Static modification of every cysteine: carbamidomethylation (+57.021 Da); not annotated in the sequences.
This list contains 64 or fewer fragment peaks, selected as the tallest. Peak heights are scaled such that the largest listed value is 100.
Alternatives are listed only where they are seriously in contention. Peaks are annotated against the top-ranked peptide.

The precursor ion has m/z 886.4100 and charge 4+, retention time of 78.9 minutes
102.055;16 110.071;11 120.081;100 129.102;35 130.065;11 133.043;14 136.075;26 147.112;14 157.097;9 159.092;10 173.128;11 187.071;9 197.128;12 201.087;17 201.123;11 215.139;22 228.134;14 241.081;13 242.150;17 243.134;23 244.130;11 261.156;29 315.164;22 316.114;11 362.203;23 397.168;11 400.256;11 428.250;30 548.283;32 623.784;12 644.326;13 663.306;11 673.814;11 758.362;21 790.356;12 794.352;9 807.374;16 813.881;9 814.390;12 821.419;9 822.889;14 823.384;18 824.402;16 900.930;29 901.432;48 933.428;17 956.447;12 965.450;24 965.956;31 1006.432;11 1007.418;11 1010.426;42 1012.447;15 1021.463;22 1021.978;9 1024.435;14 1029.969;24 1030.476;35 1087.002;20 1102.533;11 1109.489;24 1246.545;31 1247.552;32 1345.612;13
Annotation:
immonium F: 120.081
y16(2+) M+1: 901.432
y8: 1010.426
y18(2+) M+1: 1030.476
y1-H2O: 129.102
y10 M+1: 1247.552
y4: 548.283
y10: 1246.545
y17(2+) M+1: 965.956
b4: 428.250
y2: 261.156
y16(2+): 900.930
immonium Y: 136.075
y9: 1109.489
y17(2+): 965.450
y18(2+): 1029.969
y3: 362.203
internal EL: 243.134
internal LT: 215.139
b3: 315.164
y18-NH3(2+): 1021.463
y13(2+): 758.362
y14(2+) M+1: 823.384
internal AE: 201.087
immonium E: 102.055
b7: 807.374
b9: 1024.435
immonium C(cam): 133.043
y14(2+): 822.889
y1: 147.112
internal NL: 228.134
b6: 644.326
y11: 1345.612
y14-H2O(2+) M+1: 814.390
b7-NH3: 790.356
y10(2+): 623.784
y17-H2O(2+): 956.447
internal LT-H2O: 197.128
a2: 173.128
internal EEG: 316.114
y2-NH3: 244.130
b9-NH3: 1007.418
immonium H: 110.071
a4: 400.256
y5: 663.306
b9-H2O: 1006.432
b2: 201.123
immonium W: 159.092
internal EG: 187.071
internal GV: 157.097
y6: 794.352
y14-H2O(2+): 813.881
Likeliest peptide: VTNLTDYGCFAELEEGVEGLVHVSEMDWTNK
Posterior probability: 99%
Mods: only the fixed ones | Bond coverage: 21 of 30 | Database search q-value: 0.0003

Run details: The digesting enzyme was trypsin.